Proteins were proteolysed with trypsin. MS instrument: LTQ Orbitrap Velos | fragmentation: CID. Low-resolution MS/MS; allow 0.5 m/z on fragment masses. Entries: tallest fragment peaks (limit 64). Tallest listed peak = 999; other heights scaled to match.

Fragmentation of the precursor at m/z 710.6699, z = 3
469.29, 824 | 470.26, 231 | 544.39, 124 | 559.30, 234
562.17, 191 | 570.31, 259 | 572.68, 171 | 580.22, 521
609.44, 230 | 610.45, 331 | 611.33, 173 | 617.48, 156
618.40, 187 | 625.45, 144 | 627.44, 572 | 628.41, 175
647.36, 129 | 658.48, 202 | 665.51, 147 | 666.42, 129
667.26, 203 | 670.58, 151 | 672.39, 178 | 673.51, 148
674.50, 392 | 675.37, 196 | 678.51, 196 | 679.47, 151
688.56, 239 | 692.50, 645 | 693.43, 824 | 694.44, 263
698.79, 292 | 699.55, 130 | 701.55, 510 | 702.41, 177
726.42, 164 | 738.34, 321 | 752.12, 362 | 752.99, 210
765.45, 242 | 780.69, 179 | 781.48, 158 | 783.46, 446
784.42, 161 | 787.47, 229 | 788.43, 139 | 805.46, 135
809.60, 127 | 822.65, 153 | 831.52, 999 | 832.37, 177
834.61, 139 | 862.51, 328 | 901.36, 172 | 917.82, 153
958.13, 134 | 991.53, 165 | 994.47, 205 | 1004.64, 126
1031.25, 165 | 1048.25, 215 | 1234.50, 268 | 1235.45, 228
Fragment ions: 469.29 y4, 570.31 y5, 627.44 y6, 726.42 y7, 783.46 y8, 738.34 b6, 901.36 b7, 1234.50 b10, 674.50 b11++, 831.52 b15++, 765.45 y8-H2O, 544.39 b9-H2O++, 752.12 b13++ or y14-H2O++, 470.26 y4 isotope, 628.41 y6 isotope, 784.42 y8 isotope, 1235.45 b10 isotope
Matches:
#1 NYM[Oxidation]NAQYFGEIGVGTPPQK - 0.99
Molecular formula: C95H140N24O30S | Bonds covered: 8 of 18 | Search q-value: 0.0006 | Residues the ladder does not order: N1-Q6, F8-E10, P16-K19